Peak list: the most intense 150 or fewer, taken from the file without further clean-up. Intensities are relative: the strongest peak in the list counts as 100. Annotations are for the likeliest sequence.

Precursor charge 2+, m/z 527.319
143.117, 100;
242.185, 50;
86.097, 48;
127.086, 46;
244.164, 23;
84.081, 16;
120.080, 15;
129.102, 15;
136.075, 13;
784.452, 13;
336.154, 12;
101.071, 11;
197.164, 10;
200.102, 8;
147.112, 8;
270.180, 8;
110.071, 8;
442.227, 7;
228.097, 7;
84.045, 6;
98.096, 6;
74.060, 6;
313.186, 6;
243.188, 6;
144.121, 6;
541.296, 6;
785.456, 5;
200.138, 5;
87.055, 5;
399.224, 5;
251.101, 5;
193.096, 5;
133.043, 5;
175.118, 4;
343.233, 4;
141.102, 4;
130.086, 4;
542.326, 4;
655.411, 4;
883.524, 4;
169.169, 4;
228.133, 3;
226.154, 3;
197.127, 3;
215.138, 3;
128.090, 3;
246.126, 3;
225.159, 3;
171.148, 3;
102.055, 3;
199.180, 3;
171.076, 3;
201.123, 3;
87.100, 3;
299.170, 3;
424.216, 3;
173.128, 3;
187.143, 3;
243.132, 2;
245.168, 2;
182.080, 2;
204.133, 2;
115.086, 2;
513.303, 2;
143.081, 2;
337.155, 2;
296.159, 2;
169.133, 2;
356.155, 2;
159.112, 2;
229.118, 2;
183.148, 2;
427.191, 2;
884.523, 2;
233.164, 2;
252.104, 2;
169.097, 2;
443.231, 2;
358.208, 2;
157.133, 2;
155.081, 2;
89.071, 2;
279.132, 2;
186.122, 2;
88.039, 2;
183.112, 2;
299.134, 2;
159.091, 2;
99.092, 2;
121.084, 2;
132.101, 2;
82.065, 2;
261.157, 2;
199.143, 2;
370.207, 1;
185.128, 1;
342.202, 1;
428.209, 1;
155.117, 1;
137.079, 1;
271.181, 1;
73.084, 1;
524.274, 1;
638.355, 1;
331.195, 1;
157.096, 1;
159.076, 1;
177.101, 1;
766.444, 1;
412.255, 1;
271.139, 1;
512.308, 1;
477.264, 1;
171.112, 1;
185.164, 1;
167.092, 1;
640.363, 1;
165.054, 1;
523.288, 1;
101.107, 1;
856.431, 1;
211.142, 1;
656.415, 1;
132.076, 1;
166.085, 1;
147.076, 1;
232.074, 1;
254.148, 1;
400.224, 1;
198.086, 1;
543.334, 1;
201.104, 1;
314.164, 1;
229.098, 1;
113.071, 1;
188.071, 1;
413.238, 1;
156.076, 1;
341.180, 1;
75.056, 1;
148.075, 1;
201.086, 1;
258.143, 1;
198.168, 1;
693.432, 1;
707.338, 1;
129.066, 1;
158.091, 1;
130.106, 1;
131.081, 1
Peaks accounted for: E-H2O immonium = 84.045 | K-NH3 immonium = 84.081 | L/I immonium = 86.097 | L/I immonium isotope = 87.100 | Q immonium = 101.071 | K immonium = 101.107 | E immonium = 102.055 | y1-H2O = 129.102 | y1-NH3 = 130.086 | y1-H2O isotope = 130.106 | a1 = 143.117 | a1 isotope = 144.121 | y1 = 147.112 | internal IA-CO = 157.133 | internal VP-CO = 169.133 | b1 = 171.112 | internal IA = 185.128 | internal VP = 197.127 | internal AQ = 200.102 | internal QV-CO = 200.138 | internal AQ isotope = 201.104 | internal VE-CO = 201.123 | internal EI-CO = 215.138 | y2-H2O = 226.154 | internal QV = 228.133 | internal VE = 229.118 | a2 = 242.185 | internal EI = 243.132 | a2 isotope = 243.188 | y2 = 244.164 | y2 isotope = 245.168 | b2 = 270.180 | b2 isotope = 271.181 | internal AQV = 299.170 | internal IAQ = 313.186 | internal VEI = 342.202 | y3 = 343.233 | b3 = 399.224 | b3 isotope = 400.224 | internal IAQV = 412.255 | internal VEIA = 413.238 | internal EIAQ = 442.227 | internal EIAQ isotope = 443.231 | b4 = 512.308 | y5 = 542.326 | y5 isotope = 543.334 | y6 = 655.411 | y6 isotope = 656.415 | y7-H2O = 766.444 | y7 = 784.452 | y7 isotope = 785.456 | y8 = 883.524 | y8 isotope = 884.523
Proposed peptide: [+57.0215]-LVEIAQVPK (prob. 0.90)
PTMs: carbamidomethylation on the N-terminus; Bonds covered: 7 of 8; Measured neutral mass: 1052.623 Da; Order not shown by the fragments: A5-Q6

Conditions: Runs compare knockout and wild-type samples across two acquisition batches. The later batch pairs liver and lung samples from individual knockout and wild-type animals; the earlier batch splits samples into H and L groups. Recorded for this sample: material: liver. Enzyme: trypsin. Method used for fragmentation: HCD.